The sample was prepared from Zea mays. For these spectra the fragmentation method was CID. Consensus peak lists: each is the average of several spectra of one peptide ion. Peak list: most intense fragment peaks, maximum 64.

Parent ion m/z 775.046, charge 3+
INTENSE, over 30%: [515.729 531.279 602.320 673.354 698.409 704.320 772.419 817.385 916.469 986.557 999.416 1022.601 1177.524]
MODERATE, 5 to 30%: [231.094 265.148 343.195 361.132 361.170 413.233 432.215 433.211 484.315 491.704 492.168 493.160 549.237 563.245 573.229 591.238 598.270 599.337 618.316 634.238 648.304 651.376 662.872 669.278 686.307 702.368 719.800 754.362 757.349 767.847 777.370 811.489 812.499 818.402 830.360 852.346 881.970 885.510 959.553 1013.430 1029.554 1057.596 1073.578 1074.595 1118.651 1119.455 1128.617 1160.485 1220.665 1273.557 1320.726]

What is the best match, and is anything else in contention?
SASDMVLADDNFATIVAAVAEGR
Probability: 0.99
Not ruled out: n/a

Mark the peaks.
361.13 = b4 | 361.17 = y3 | 432.22 = y4 | 433.21 = y4 iso1 | 492.17 = b5 | 531.28 = y5 | 563.25 = a6 | 573.23 = b6-H2O | 591.24 = b6 | 602.32 = y6 | 673.35 = y7 | 686.31 = b7-H2O | 704.32 = b7 | 757.35 = b8-H2O | 772.42 = y8 | 885.51 = y9 | 916.47 = y18²⁺ | 986.56 = y10 | 1057.60 = y11 | 1119.46 = b11